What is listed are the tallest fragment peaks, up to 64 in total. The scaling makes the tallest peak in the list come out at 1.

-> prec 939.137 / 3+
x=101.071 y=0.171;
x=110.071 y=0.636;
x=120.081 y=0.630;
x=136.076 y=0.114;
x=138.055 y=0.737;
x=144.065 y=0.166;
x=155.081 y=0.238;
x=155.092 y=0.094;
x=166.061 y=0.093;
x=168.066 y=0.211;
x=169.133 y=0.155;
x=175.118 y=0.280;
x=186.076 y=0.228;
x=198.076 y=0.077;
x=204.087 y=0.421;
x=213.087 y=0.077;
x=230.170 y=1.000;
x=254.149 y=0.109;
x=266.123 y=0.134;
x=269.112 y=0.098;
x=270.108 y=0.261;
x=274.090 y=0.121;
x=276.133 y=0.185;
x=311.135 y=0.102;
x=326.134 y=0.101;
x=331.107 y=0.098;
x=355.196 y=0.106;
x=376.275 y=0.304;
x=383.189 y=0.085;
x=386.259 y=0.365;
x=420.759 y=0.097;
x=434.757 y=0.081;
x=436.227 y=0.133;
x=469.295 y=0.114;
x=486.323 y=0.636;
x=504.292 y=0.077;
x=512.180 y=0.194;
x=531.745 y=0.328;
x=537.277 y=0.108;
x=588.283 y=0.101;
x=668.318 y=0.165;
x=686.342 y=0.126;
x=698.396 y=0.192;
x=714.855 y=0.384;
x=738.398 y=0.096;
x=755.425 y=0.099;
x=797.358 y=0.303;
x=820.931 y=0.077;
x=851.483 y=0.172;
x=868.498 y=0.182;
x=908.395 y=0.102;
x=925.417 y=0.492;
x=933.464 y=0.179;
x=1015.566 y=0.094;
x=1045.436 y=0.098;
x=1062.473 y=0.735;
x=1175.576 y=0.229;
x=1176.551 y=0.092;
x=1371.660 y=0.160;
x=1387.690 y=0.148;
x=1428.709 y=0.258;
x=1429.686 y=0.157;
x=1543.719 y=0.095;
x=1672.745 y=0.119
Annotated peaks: {"175.118": "y1 +R", "436.227": "y4 +GGF", "537.277": "y5 +T", "668.318": "y6 +M", "797.358": "y7 +E", "925.417": "y8 +Q", "1062.473": "y9 +H", "531.745": "y9++", "1175.576": "y10 +I", "588.283": "y10++", "1371.660": "y12 +PV", "686.342": "y12++", "1428.709": "y13 +G", "714.855": "y13++", "1543.719": "y14 +D", "1672.745": "y15 +E", "486.323": "b2 +QK(tmt)", "698.396": "b4 +PD", "755.425": "b5 +G", "868.498": "b6 +I", "434.757": "b6++", "1015.566": "b7 +F", "1387.690": "b10 +QED", "820.931": "b13++ +GPV", "908.395": "y8-NH3", "1045.436": "y9-NH3", "469.295": "b2-NH3", "738.398": "b5-NH3", "851.483": "b6-NH3", "101.071": "a1", "933.464": "precursor-NH3+++", "155.081": "GP internal", "213.087": "PD internal", "254.149": "GPV internal", "266.123": "HQ internal", "270.108": "PDG internal", "276.133": "FQ internal", "383.189": "PDGI internal", "110.071": "immonium H", "120.081": "immonium F", "230.170": "tag ion"}
Putative peptide: QK(tmt)PDGIFQEDGPVIHQEMTGGFR (almost certain)
Matched intensity: 70% | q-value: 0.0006 | Protein: Complement C3 (C3, A0A8C0NYP3) | Residues: 1162-1184 | Species: Canis lupus | Stretches of unproven order: Q1-K2, P3-D4, P12-V13, G20-F22

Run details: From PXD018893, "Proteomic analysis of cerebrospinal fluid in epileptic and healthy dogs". The sample was sourced from Canis lupus familiaris. Proteins were proteolysed with trypsin. The data come from Q Exactive Plus.